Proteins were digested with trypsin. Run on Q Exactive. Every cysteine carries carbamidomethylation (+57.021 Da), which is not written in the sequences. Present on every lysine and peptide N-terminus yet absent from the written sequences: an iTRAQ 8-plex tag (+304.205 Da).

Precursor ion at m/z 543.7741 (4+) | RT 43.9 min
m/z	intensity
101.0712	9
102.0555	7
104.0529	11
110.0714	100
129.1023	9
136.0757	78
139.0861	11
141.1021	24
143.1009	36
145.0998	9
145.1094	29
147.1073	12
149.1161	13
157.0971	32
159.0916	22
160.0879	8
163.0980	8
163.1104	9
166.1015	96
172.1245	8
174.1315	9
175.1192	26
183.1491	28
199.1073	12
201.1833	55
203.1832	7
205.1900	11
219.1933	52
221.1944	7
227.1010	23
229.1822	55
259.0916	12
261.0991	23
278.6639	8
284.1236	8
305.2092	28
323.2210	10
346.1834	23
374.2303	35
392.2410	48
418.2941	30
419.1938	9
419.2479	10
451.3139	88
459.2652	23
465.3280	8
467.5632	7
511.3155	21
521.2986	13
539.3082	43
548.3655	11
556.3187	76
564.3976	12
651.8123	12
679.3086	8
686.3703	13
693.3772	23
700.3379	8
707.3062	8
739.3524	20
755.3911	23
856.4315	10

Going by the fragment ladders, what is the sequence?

Neutral mass 2171.067 Da (precursor m/z 543.7741, 4+).

y series read C-terminus first; origin at water plus a proton (19.018):
y1 175.1192: +156.1014 = R
y? 346.1834: +171.0642 = perhaps G + N (order unknown)
y? 459.2652: +113.0818 = L/I
y? 556.3187: +97.0535 = P
y? 693.3772: +137.0585 = H
y? 856.4315: +163.0543 = Y
From the end of the y ladder to the whole peptide (MH+): 1315.64 = a gap that this step does not resolve

b-ion ladder, read starting at the N-terminus, from a single proton (1.007):
b1 392.2410: +391.2337 = S with the terminal +304.21
b2 539.3082: +147.0672 = F
b3 686.3703: +147.0621 = F

Given the precursor mass, the b ion at 686.3703 and the y ion at 856.4315 break bonds that are 630.28 apart: a gap that this step does not resolve

These singly charged ions give only part of the sequence: SFF<630.28>YHPL<171.0642>R. Mass does not tell L from I, so L stands for either.

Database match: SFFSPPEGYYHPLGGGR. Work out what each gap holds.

SPPEGY accounts for the 630.28 gap (calc. 630.265).
GGG accounts for the 171.0642 gap (calc. 171.064).
Its calculated mass is 2171.074 Da, and the precursor gives 2171.067.

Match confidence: near certain, 99%
Marked peaks:
102.0555	Imm-E
110.0714	Imm-H
136.0757	Imm-Y
175.1192	y1
278.6639	y6(2+)
284.1236	int(PEG)
305.2092	cleaved tag
346.1834	y4
392.2410	b1
459.2652	y5
511.3155	a2
521.2986	b2-H2O
539.3082	b2
556.3187	y6
651.8123	y12(2+)
686.3703	b3
693.3772	y7
700.3379	y13(2+)
755.3911	b4-H2O
856.4315	y8